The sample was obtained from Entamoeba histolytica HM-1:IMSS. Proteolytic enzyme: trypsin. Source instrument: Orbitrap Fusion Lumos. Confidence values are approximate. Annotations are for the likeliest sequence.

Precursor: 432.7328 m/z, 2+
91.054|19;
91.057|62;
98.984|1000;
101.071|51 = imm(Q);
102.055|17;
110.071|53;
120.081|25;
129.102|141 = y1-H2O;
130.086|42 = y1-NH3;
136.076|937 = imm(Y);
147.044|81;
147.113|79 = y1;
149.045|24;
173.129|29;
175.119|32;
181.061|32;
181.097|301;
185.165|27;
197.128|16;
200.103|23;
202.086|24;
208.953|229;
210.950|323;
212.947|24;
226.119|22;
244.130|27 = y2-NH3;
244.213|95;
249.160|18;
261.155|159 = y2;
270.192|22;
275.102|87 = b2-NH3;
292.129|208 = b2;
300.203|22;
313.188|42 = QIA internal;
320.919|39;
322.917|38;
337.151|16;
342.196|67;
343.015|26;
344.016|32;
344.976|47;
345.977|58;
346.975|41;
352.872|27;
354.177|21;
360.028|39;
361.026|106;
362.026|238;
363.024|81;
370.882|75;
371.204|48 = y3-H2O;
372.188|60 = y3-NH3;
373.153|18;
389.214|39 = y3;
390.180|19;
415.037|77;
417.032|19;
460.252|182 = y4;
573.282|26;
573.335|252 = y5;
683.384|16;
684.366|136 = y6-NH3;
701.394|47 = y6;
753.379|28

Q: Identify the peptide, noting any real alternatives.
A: YQIAQNK [99%]

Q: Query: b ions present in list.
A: b2.

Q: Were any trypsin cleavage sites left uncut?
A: None were missed.

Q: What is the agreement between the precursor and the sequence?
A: Against the calculated m/z of 432.7323, the error is +1.1 ppm.